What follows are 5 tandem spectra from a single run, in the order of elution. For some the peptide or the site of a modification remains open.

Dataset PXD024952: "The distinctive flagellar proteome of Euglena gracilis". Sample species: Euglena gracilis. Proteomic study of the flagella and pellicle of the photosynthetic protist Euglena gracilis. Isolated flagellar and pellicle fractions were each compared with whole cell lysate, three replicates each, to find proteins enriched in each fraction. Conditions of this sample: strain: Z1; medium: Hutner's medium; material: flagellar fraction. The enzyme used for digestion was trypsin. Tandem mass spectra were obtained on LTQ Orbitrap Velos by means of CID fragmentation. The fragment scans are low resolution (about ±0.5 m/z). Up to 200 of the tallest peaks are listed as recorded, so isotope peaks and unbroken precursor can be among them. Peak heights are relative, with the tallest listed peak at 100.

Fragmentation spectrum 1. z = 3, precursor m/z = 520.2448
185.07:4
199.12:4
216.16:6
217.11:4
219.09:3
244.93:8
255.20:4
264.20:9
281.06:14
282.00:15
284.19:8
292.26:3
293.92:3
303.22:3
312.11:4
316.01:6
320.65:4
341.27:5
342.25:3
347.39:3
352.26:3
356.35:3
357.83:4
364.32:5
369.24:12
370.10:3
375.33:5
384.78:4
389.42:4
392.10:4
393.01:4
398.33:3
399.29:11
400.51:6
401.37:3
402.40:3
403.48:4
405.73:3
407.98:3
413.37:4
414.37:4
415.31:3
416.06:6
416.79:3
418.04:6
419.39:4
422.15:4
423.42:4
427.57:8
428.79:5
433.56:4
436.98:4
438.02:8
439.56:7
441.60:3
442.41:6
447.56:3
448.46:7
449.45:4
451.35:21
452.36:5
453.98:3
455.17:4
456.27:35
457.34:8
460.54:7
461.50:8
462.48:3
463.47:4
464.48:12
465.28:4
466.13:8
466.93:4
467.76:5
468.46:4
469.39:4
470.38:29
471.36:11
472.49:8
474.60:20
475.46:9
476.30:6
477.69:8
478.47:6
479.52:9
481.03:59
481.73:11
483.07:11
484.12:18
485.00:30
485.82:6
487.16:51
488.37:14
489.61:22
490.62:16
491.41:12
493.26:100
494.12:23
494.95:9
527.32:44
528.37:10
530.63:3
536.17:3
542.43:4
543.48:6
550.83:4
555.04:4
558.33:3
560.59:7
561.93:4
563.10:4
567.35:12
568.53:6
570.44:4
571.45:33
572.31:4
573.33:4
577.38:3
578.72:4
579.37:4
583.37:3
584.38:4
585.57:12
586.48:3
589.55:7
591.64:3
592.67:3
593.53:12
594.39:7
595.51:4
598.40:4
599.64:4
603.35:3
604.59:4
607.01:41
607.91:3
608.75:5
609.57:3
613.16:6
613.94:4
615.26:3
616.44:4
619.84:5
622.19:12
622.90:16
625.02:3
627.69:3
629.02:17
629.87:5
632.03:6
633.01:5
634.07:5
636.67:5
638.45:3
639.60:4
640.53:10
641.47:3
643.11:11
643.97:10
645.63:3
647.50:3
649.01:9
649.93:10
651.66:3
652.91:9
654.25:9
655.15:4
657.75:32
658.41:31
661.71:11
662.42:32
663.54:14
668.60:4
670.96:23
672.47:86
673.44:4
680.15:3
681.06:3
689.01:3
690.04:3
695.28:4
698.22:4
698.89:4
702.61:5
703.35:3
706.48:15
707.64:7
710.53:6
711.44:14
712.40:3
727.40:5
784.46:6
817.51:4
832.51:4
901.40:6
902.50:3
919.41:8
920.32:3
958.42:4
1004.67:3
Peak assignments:
- 369.24: y2+
- 456.27: y3+
- 527.32: y4+
- 264.20: y4++
- 640.53: y5+
- 727.40: y6+
- 474.60: y8++
- 571.45: y10++
- 607.01: y11++
- 670.96: y12++
- 706.48: y13++
- 219.09: b2+
- 919.41: b9+
- 451.35: b9-H2O++
- 370.10: y2+ isotope
- 457.34: y3+ isotope
- 528.37: y4+ isotope
- 641.47: y5+ isotope
- 920.32: b9+ isotope
Proposed sequence: M[Oxidation]AQAHGYGSIASH[Carbamidomethyl]R
P(correct): 0.75
Close rivals: -

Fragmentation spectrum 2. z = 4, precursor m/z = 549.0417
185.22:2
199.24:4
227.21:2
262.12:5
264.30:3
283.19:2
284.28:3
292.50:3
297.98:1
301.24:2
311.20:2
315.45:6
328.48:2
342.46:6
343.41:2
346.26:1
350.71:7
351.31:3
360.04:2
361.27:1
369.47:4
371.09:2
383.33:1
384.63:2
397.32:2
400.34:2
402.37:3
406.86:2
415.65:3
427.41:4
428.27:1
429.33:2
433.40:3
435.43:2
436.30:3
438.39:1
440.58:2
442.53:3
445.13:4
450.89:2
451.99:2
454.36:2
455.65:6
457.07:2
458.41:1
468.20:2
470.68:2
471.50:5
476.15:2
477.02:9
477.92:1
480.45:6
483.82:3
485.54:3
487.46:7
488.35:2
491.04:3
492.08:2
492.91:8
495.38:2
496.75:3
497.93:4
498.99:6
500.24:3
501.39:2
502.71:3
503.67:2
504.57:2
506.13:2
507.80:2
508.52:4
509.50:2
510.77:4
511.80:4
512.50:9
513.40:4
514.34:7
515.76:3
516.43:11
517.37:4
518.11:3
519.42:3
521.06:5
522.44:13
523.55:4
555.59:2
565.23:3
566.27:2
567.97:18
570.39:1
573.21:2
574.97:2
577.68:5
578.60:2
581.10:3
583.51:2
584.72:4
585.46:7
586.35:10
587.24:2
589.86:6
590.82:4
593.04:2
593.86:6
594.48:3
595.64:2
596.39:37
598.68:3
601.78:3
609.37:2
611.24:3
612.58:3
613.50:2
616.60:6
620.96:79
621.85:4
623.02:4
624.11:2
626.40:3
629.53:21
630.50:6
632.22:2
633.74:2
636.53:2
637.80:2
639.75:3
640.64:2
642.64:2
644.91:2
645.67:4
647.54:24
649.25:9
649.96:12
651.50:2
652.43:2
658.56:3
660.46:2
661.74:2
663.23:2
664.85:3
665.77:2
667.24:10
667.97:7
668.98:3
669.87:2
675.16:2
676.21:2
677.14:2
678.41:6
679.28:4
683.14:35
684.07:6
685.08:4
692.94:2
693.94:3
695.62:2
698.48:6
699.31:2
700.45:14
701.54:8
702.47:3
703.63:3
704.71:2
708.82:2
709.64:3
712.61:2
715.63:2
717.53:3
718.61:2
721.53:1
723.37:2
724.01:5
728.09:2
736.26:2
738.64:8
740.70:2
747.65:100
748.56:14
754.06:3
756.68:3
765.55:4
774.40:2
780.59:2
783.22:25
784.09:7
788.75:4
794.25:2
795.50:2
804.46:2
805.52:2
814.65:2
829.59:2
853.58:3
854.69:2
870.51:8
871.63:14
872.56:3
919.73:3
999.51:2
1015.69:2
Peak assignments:
- 853.58: y7+
- 477.02: y8++
- 647.54: y11++
- 683.14: y12++
- 747.65: y13++
- 783.22: y14++
- 522.44: y14+++
- 402.37: b4+
- 516.43: b5+
- 629.53: b6+
- 700.45: b7+
- 829.59: b8+
- 620.96: b12++
- 738.64: y13-H2O++
- 517.37: b5+ isotope
- 630.50: b6+ isotope
- 701.54: b7+ isotope
- 854.69: y7+ isotope
Proposed sequence: KSDANLAEADIIVVNGH[Carbamidomethyl]EIK
P(correct): 0.40
Close rivals: KSDANLAEADIIVVNGHE[Carbamidomethyl]IK (prob. 0.25)

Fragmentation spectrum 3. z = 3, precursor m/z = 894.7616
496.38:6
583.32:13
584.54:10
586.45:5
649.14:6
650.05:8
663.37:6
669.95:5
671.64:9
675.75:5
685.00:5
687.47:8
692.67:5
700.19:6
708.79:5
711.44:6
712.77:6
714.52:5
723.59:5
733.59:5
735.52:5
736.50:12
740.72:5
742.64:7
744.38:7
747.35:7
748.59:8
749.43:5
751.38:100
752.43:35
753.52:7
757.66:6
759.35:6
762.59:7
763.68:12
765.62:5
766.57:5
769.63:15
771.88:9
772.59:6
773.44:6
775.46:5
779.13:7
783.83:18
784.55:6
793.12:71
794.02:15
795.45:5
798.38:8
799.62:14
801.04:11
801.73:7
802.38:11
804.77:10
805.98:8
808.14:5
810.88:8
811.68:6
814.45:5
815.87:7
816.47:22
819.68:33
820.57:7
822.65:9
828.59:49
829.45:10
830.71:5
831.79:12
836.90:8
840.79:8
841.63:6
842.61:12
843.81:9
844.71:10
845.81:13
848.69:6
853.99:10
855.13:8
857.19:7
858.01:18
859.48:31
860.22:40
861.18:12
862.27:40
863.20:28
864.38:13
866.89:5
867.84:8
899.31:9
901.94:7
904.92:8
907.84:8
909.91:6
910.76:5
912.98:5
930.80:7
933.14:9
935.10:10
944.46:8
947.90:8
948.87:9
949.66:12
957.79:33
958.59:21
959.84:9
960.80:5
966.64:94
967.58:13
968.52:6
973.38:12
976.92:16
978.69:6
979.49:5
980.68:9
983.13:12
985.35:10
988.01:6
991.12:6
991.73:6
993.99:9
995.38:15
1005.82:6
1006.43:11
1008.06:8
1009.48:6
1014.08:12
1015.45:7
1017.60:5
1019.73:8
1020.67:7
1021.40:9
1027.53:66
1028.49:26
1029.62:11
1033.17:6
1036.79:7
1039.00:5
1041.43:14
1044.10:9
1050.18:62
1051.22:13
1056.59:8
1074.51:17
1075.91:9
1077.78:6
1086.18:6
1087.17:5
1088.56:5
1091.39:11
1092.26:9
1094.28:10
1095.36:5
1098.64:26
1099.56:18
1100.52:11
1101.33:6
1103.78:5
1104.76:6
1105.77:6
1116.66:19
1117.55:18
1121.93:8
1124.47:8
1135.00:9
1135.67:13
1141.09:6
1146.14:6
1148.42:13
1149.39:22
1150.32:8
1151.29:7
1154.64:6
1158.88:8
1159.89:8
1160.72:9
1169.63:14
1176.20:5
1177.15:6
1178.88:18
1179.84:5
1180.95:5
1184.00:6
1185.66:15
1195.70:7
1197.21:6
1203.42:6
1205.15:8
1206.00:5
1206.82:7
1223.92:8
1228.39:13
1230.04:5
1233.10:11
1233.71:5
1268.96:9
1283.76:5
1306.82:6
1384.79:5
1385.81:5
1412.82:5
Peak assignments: none made
Proposed sequence: unidentified

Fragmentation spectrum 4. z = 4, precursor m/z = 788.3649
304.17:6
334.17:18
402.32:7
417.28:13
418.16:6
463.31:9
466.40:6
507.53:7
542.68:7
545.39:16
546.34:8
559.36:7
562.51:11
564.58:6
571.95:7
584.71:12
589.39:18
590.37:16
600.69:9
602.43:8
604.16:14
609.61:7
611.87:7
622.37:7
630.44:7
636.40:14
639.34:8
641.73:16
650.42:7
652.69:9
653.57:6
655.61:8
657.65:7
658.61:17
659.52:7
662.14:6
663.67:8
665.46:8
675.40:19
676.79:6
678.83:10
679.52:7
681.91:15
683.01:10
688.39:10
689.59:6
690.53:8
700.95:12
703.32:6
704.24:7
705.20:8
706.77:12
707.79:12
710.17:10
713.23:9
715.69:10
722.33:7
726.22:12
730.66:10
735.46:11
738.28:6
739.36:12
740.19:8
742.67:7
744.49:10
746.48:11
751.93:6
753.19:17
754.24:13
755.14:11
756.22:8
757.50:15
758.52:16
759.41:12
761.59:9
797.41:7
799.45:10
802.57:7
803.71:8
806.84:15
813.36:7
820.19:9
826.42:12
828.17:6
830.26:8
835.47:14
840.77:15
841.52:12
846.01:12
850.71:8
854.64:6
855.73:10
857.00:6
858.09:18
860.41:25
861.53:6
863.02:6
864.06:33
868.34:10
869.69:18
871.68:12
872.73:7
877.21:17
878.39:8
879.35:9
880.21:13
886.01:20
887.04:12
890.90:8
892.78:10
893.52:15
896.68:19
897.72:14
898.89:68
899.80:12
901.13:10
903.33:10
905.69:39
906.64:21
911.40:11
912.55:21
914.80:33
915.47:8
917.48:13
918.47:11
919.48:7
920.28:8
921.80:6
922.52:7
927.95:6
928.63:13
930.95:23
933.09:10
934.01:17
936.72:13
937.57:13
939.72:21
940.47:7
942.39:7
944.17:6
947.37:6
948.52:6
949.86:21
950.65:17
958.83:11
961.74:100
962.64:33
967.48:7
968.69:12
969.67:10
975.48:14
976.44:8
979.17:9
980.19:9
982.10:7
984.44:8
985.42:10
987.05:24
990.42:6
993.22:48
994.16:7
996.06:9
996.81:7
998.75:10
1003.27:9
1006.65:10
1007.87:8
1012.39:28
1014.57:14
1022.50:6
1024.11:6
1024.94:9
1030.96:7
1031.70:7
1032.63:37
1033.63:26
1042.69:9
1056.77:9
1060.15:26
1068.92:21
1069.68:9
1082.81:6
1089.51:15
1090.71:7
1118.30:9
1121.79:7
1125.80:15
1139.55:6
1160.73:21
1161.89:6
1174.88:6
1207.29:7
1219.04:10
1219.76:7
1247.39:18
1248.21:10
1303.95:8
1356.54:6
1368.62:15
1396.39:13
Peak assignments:
- 304.17: y2+
- 417.28: y3+
- 545.39: y4+
- 658.61: y5+
- 860.41: y7+
- 975.48: y8+
- 1032.63: y9+
- 1160.73: y10+
- 840.77: y15++
- 334.17: b2+
- 463.31: b3+
- 675.40: b5+
- 1006.65: b8+
- 835.47: b14++
- 914.80: b16++
- 1060.15: b18++
- 1247.39: b22++
- 744.49: b6-H2O+
- 905.69: b16-H2O++
- 864.06: b15++ or y23+++
- 659.52: y5+ isotope
- 861.53: y7+ isotope
- 976.44: y8+ isotope
- 1033.63: y9+ isotope
- 1161.89: y10+ isotope
Proposed sequence: FWEVISDEH[Carbamidomethyl]GVDPTGTYQGDSDLQLER
P(correct): 0.35
Close rivals: FWEVISD[Carbamidomethyl]EHGVDPTGTYQGDSDLQLER (prob. 0.10); FWEVISDE[Carbamidomethyl]HGVDPTGTYQGDSDLQLER (prob. 0.10); FWEVISDEHGVDPTGTYQGDSD[Carbamidomethyl]LQLER (prob. 0.05)

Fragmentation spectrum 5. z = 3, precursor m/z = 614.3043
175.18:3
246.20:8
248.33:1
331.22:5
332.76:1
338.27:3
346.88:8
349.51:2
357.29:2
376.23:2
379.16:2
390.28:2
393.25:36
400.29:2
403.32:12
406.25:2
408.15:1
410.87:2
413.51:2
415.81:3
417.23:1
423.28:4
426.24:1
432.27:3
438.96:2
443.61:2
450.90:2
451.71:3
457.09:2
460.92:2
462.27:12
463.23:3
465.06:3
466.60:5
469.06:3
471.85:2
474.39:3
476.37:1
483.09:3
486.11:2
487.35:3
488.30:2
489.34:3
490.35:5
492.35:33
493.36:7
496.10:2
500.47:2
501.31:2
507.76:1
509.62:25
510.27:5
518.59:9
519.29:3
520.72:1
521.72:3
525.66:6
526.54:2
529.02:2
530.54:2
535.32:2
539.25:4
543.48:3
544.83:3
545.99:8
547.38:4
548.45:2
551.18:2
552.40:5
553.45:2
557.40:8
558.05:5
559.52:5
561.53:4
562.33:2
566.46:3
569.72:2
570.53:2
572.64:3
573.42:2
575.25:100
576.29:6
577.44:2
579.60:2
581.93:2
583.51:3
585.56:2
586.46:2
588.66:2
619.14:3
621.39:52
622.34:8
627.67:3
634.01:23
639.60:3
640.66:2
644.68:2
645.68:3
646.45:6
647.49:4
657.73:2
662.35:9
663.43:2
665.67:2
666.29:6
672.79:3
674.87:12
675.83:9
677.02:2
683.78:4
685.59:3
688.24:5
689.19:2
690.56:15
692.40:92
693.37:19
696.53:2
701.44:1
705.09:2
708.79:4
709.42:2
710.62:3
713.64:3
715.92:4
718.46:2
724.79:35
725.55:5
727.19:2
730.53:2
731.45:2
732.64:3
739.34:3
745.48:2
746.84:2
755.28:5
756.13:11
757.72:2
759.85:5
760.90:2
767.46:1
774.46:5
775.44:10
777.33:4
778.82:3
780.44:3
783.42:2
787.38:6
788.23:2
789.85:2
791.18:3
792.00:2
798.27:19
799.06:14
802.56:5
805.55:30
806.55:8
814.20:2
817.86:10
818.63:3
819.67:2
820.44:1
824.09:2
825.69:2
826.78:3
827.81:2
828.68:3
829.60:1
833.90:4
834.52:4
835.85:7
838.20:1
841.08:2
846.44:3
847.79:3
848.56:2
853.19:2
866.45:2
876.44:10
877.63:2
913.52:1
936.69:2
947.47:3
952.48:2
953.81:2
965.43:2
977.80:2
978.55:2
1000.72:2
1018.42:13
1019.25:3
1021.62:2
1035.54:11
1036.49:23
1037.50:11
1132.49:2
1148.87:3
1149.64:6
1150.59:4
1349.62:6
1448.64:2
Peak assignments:
- 175.18: y1+
- 246.20: y2+
- 393.25: y3+
- 492.35: y4+
- 621.39: y5+
- 692.40: y6+
- 805.55: y7+
- 403.32: y7++
- 489.34: y9++
- 634.01: y12++
- 690.56: y13++
- 756.13: y14++
- 331.22: b3+
- 462.27: b4+
- 662.35: b6+
- 777.33: b7+
- 965.43: b9+
- 1036.49: b10+
- 518.59: b10++
- 1149.64: b11+
- 1349.62: b13+
- 724.79: b14++
- 798.27: b15++
- 557.40: b5-H2O+
- 1018.42: b10-H2O+
- 575.25: b5+ or b11++
- 876.44: y8+ or y16-H2O++
- 463.23: b4+ isotope
- 493.36: y4+ isotope
- 622.34: y5+ isotope
- 663.43: b6+ isotope
- 693.37: y6+ isotope
- 806.55: y7+ isotope
- 1019.25: b10-H2O+ isotope
- 1037.50: b10+ isotope
- 1150.59: b11+ isotope
Proposed sequence: AVC[Carbamidomethyl]MISN[Deamidated]STAIAEVFAR
P(correct): 0.95
Close rivals: -